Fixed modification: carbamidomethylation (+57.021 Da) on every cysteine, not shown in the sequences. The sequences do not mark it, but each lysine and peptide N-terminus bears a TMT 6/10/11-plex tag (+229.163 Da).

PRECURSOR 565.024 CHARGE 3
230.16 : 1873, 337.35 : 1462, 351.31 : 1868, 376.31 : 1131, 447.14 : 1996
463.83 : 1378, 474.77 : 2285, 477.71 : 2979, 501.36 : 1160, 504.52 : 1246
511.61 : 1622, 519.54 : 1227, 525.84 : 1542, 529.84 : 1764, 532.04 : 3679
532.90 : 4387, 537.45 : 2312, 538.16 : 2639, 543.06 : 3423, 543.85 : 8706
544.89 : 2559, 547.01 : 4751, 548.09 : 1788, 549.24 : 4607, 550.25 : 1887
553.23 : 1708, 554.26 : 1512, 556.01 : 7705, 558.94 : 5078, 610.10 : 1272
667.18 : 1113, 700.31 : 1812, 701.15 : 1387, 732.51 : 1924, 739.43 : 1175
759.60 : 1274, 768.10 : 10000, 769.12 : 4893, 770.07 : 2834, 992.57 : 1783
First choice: NKPGVYTKV
Certainty: high
Modifications: only the fixed ones
Formula: C70[13C]12H136N15[15N]3O19
Explained intensity: 8%
Backbone bonds with an ion: 3 of 8
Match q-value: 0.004
Peptide ends: one end was not made by the enzyme
Residues the ladder does not order: N1-K2, P3-V5, Y6-T7, K8-V9
Ions assigned:
230.16 : 1873 n/a, 337.35 : 1462 n/a, 351.31 : 1868 b2 2+, 376.31 : 1131 n/a, 447.14 : 1996 n/a
463.83 : 1378 n/a, 474.77 : 2285 n/a, 477.71 : 2979 b5 2+, 501.36 : 1160 n/a, 504.52 : 1246 n/a
511.61 : 1622 n/a, 519.54 : 1227 n/a, 525.84 : 1542 n/a, 529.84 : 1764 n/a, 532.04 : 3679 n/a
532.90 : 4387 n/a, 537.45 : 2312 n/a, 538.16 : 2639 n/a, 543.06 : 3423 n/a, 543.85 : 8706 n/a
544.89 : 2559 n/a, 547.01 : 4751 n/a, 548.09 : 1788 n/a, 549.24 : 4607 n/a, 550.25 : 1887 n/a
553.23 : 1708 n/a, 554.26 : 1512 n/a, 556.01 : 7705 n/a, 558.94 : 5078 n/a, 610.10 : 1272 b7 2+
667.18 : 1113 n/a, 700.31 : 1812 n/a, 701.15 : 1387 n/a, 732.51 : 1924 n/a, 739.43 : 1175 y4
759.60 : 1274 n/a, 768.10 : 10000 n/a, 769.12 : 4893 n/a, 770.07 : 2834 n/a, 992.57 : 1783 y7

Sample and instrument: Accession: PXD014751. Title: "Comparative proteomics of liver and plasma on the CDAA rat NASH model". Material from Rattus norvegicus was analysed. Sample details: strain: Han Wistar (RjHan:WI); time: 12 weeks on diet; diet: CDAA and CSAA animals mixed in one TMT plex. The peptides result from digestion with trypsin. The measurements used Orbitrap Fusion Lumos as the mass spectrometer and CID for fragmentation. Expect fragment mass errors of up to 0.5 m/z.